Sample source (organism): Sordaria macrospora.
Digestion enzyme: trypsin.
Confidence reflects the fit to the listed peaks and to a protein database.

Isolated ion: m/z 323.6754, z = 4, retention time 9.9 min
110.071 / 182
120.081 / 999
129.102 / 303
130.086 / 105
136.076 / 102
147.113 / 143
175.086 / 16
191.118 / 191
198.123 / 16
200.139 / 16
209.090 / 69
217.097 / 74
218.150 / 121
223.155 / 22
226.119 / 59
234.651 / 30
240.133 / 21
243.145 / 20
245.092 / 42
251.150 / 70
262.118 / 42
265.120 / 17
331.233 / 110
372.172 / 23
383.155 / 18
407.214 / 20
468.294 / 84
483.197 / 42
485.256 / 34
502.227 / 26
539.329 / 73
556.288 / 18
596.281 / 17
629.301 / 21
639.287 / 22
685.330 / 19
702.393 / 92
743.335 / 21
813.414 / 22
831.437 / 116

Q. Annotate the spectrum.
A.
147.113: y1 +K
218.150: y2 +A
331.233: y3 +L
468.294: y4 +H
234.651: y4²⁺
539.329: y5 +A
702.393: y6 +Y
831.437: y7 +E
129.102: y1-H2O
130.086: y1-NH3
200.139: y2-H2O
407.214: y7-H2O²⁺
191.118: a2
223.155: internal HL-CO
243.145: internal NK
251.150: internal HL
262.118: internal FN
110.071: Imm-H
120.081: Imm-F
136.076: Imm-Y

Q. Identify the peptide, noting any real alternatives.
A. AFNKEYAHLAK, probability 99%